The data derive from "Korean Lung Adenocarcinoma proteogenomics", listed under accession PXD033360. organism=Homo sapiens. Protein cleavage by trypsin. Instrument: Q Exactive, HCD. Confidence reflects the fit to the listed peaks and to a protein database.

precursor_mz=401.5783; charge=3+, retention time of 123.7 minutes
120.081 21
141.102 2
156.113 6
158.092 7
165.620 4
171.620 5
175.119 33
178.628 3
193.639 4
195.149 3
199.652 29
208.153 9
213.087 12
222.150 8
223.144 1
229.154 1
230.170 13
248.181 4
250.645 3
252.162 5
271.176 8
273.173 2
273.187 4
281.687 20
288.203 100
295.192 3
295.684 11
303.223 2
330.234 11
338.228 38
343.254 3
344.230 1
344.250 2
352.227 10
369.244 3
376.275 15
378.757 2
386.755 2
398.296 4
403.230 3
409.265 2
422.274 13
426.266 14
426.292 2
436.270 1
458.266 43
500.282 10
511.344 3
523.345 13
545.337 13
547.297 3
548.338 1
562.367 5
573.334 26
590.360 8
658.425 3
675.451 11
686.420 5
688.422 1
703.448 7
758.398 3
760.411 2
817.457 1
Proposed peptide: (+229.16)-RGFIPN(+0.98)IR [0.99]
Molecular formula: C52[13C]4H92N15[15N]O13; Precursor error: -0.3 ppm; Matched intensity: 60%; Backbone bonds with an ion: 7 of 7; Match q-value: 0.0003; Neutral mass: 1201.713 Da; Stretches of unproven order: none
Peak identities:
F immonium: 120.081
y1-NH3: 158.092
y1: 175.119
b1++: 193.639
int. PN(+0.98): 213.087
b2++: 222.150
intact tag: 230.170
y4++: 250.645
y2-NH3: 271.176
y2: 288.203
b3++: 295.684
b4++: 352.227
y3: 403.230
b2-NH3: 426.266
b6++: 458.266
y4: 500.282
a3: 562.367
b3-NH3: 573.334
b3: 590.360
a4: 675.451
b4-NH3: 686.420
b4: 703.448
y7: 817.457